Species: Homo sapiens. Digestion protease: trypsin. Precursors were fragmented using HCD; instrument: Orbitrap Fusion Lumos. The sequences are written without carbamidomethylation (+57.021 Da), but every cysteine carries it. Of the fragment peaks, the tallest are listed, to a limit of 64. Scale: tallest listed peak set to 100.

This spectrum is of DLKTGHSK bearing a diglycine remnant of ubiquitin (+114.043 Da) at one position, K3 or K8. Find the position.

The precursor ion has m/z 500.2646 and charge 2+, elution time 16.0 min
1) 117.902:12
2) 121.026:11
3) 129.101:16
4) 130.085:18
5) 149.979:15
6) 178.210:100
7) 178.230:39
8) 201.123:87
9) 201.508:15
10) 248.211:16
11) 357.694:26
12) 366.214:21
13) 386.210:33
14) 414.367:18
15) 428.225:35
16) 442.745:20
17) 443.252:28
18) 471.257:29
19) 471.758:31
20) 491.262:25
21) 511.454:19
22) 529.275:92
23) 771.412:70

Putting the modification on K3 matches y4+ at 428.225, b3+ at 471.257 and y5+ at 529.275; putting it on K8 does not. The modification sits at K3, so the peptide is DLK(gg)TGHSK.

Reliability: 0.99
Assigned peaks: y4+ 428.23, y5+ +T 529.28, y6+ +K(gg) 771.41, y6++ 386.21, b3+ +DLK(gg) 471.26, y1-H2O+ 129.10, y1-NH3+ 130.09, a2+ 201.12, p-H2O++ 491.26